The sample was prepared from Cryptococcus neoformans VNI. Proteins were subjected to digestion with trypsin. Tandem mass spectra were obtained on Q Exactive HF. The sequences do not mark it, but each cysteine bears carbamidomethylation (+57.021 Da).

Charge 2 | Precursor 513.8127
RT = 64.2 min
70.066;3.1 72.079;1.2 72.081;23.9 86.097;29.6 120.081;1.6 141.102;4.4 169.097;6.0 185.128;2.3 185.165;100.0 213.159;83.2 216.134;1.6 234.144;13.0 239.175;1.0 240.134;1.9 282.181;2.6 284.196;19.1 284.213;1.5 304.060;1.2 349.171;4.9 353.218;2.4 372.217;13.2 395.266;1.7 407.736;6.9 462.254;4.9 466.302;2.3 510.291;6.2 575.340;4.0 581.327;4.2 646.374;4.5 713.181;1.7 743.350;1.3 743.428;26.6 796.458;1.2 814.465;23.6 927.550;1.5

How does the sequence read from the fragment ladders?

From precursor m/z 513.8127 and charge 2+, the neutral mass comes to 1025.611 Da.

y series, reading in from the C-terminus, initial value water plus a proton (19.018):
y2 234.144: +215.126 = a mass that would fit K + S
y3 349.171: +115.027 = D
y4 462.254: +113.083 = L/I
y5 575.340: +113.086 = L/I
y6 646.374: +71.034 = A
y7 743.428: +97.054 = P
y8 814.465: +71.037 = A
y9 927.550: +113.085 = L/I
What is left from the last y ion to MH+: 99.07 = V

Beginning at a proton (1.007), read the b ions from the N-terminus:
b2 213.159: +212.152 = a mass that would fit L/I + V
b3 284.196: +71.037 = A

Sequence with mass gaps: VLAPALLD{215.126}. L stands for leucine or isoleucine, which have the same mass.

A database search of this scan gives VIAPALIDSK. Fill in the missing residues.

The gap of 215.126 is SK, calculated 215.127.
Whole peptide: calculated 1025.612 Da, measured 1025.611.

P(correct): 0.99
Interpreted peaks:
mz,ion
70.066,imm(P)
72.081,imm(V)
86.097,imm(L/I)
141.102,internal-AP-CO
169.097,internal-AP
185.128,internal-IA
185.165,a2
213.159,b2
216.134,y2-H2O
234.144,y2
240.134,internal-APA
282.181,internal-IAP
284.196,b3
349.171,y3
353.218,internal-IAPA
372.217,y7^2
395.266,internal-PALI
407.736,y8^2
462.254,y4
510.291,internal-PALID
575.340,y5
646.374,y6
743.428,y7
796.458,y8-H2O
814.465,y8
927.550,y9